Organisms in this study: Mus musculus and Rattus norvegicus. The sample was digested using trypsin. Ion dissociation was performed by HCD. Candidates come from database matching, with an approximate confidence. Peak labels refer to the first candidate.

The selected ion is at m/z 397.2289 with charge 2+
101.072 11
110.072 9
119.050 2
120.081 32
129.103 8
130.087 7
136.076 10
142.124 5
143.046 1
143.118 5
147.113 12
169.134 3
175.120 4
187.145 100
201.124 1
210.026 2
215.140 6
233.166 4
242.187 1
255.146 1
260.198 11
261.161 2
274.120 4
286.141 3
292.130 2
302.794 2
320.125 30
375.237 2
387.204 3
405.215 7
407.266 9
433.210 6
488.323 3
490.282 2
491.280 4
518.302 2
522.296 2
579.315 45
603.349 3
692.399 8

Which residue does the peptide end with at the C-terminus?
It is lysine (K).

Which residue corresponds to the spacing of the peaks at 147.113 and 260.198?
Gap 113.085: leucine or isoleucine (L/I), residue mass 113.084.

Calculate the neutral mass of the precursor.
From (m/z − 1.00728) × 2 we get 792.443 Da.

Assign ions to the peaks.
120.081 → imm. F
129.103 → y1-H2O
130.087 → y1-NH3
147.113 → y1
187.145 → a2
215.140 → b2
233.166 → internal-FI-CO
242.187 → y2-H2O
260.198 → y2
261.161 → internal-FI
286.141 → internal-LGD
320.125 → internal-GDF
407.266 → y3
433.210 → internal-LGDF
522.296 → y4
579.315 → y5
692.399 → y6

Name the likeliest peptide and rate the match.
#1 TLGDFIK (95%)

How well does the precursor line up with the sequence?
By calculation the m/z is 397.2264, which means an error of +6.4 ppm.

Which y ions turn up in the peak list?
y1, y2, y3, y4, y5 and y6.

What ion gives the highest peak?
The ion observed at m/z 187.145 is a2. It represents the first 2 residues (TL), charge 1+, minus CO.